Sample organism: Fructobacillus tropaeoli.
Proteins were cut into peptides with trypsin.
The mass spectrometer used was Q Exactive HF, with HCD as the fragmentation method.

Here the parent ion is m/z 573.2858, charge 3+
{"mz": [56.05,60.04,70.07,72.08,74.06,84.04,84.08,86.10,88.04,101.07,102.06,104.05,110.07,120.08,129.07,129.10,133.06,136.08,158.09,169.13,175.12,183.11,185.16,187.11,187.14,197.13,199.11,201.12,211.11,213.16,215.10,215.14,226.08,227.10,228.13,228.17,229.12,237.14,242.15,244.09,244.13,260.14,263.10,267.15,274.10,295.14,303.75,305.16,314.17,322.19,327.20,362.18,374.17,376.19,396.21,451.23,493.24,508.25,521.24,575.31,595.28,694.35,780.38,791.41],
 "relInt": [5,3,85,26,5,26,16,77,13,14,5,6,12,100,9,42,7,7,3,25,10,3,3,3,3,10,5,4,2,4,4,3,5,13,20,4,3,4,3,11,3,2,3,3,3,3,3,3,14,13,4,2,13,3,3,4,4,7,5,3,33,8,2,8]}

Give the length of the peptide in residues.
The peptide has 14 residues.

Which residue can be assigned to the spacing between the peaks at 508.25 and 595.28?
Delta = 87.03; match: serine (S) (residue mass 87.03).

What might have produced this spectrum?
MKPEFFFPVSGEFR [almost certain, 99%]

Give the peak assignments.
y1 at 175.12, y2 at 322.19, y3 at 451.23, y4 at 508.25, y5 at 595.28, y6 at 694.35, y7 at 791.41, y7^2 at 396.21, b2 at 260.14, b6 at 780.38, y1-NH3 at 158.09, y2-NH3 at 305.16, internal-PV-CO at 169.13, internal-VS at 187.11, internal-PV at 197.13, internal-PE-CO at 199.11, internal-PE at 227.10, internal-VSG at 244.13, internal-FF-CO at 267.15, internal-SGE at 274.10, internal-FF at 295.14, internal-PEF at 374.17, internal-PEFF at 521.24, S immonium at 60.04, P immonium at 70.07, V immonium at 72.08, E-H2O immonium at 84.04, K-NH3 immonium at 84.08, E immonium at 102.06, M immonium at 104.05, F immonium at 120.08